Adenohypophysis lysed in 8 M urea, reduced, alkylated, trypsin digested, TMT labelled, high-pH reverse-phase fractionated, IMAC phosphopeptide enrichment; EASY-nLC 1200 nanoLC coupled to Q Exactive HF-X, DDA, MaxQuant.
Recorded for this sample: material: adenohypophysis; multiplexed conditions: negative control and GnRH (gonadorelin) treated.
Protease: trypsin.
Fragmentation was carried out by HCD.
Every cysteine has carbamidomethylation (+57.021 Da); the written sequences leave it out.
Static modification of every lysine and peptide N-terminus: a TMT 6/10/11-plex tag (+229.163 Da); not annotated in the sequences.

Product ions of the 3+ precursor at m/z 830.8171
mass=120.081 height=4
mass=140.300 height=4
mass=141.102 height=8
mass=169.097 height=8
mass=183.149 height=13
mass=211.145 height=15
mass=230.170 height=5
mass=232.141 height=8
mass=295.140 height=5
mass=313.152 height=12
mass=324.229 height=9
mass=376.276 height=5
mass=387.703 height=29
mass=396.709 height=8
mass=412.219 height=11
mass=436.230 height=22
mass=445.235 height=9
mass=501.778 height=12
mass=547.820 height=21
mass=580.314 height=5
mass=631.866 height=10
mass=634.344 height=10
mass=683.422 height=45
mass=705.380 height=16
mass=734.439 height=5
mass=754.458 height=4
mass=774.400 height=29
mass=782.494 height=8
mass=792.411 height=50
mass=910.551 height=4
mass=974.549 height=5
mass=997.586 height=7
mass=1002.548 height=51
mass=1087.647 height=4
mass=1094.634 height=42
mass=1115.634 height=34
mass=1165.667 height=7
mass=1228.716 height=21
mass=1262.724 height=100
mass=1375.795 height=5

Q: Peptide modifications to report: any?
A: Negative.

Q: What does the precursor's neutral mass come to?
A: 2489.429 Da, found by subtracting 1.00728 from the m/z and multiplying the difference by 3.

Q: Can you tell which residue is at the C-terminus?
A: The residue is arginine (R).

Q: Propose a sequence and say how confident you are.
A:
#1 EFQASPLLLPAPSQVPQLLGR: 99%

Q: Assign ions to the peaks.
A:
1262.724  y12
1002.548  b7
792.411  b5
683.422  y6
1094.634  y10
1115.634  b8
774.400  b5-H2O
1228.716  b9
547.820  y10²⁺
705.380  b4
211.145  int(PL)
183.149  int(PL-CO)
313.152  int(PSQ)
412.219  int(PSQV)
634.344  b3
631.866  y12²⁺
324.229  int(PLL)
169.097  int(PA)
141.102  int(PA-CO)
782.494  y7
232.141  y2
1165.667  y11
997.586  y9
230.170  whole tag
580.314  int(PAPSQV)
295.140  int(PSQ-H2O)
974.549  a7
120.081  Imm-F
910.551  y8

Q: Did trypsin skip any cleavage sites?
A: No, none.

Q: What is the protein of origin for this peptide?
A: Coiled-coil domain-containing protein 22 (Ccdc22, P86182), residues 182 to 202.

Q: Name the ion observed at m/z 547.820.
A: It is y10²⁺ at m/z 547.820: the last 10 residues (PSQVPQLLGR), charge 2+.

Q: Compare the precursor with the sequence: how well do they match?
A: Theoretical m/z = 830.8142, thus error = +3.4 ppm.